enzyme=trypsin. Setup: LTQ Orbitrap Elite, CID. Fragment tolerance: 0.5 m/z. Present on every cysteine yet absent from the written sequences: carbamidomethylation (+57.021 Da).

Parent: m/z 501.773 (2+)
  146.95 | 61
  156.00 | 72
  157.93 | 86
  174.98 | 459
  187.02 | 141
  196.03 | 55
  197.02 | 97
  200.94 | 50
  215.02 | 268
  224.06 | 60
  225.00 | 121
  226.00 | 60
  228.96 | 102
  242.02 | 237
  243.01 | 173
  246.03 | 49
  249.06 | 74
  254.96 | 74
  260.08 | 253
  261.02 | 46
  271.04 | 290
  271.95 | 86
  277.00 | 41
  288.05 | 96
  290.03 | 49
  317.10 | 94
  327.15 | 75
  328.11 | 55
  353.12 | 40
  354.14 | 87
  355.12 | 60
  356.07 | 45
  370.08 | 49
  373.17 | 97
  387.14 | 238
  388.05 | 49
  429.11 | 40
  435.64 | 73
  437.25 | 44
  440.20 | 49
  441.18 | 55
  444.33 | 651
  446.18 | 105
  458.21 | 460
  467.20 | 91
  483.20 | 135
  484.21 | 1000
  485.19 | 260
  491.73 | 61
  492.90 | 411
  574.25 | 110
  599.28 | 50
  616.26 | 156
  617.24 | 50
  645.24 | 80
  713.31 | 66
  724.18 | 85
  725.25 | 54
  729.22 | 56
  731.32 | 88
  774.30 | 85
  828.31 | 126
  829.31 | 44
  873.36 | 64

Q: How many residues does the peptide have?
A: Residue count: 8.

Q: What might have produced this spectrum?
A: {"DRDQTLVR": 0.98}

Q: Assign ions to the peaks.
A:
174.98 y(1)+
616.26 y(5)+
731.32 y(6)+
444.33 y(7)++
729.22 b(6)+
828.31 b(7)+
157.93 y(1)-NH3+
713.31 y(6)-H2O+
254.96 b(2)-NH3+
370.08 b(3)-NH3+
387.14 y(3)+ or b(3)+
492.90 precursor-H2O++
617.24 y(5)+ 13C
829.31 b(7)+ 13C

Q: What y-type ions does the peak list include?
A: y1, y5, y6 and y7.

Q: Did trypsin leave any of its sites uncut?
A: 1 left uncut: after R2.

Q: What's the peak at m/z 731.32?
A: The signal at m/z 731.32 is annotated y(6)+: the last 6 residues (DQTLVR), charge 1+.